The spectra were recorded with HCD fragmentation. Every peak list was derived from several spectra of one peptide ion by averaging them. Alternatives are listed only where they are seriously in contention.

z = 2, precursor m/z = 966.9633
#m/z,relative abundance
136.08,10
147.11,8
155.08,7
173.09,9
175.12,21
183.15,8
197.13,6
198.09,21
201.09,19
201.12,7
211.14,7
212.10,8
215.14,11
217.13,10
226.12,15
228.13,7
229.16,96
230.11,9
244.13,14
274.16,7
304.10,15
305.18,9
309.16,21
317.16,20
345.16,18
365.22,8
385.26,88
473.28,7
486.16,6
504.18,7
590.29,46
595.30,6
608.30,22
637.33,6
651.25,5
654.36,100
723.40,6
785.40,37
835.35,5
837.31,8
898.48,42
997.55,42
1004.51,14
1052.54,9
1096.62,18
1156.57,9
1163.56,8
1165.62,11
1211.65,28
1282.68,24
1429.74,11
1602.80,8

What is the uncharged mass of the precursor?
1931.912 Da, which is the difference m/z − 1.00728 multiplied by 2.

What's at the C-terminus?
Arginine, written R.

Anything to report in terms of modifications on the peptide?
No, none.

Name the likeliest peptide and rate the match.
AEMGDFADVVLMPGDPLR [99%]

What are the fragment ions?
155.08 internal PG, 173.09 a2, 175.12 y1, 183.15 internal PL-CO, 201.09 b2, 211.14 internal PL, 304.10 internal MGD, 385.26 y3, 486.16 b5-H2O, 504.18 b5, 637.33 y6-NH3, 651.25 b6, 654.36 y6, 785.40 y7, 837.31 b8, 898.48 y8, 997.55 y9, 1096.62 y10, 1211.65 y11, 1282.68 y12, 1429.74 y13

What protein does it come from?
Purine nucleoside phosphorylase DeoD-type (deoD, P0ABP8), residues 8 to 25.

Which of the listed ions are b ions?
b2, b5, b6 and b8.

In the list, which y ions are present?
y1, y3, y6, y7, y8, y9, y10, y11, y12 and y13.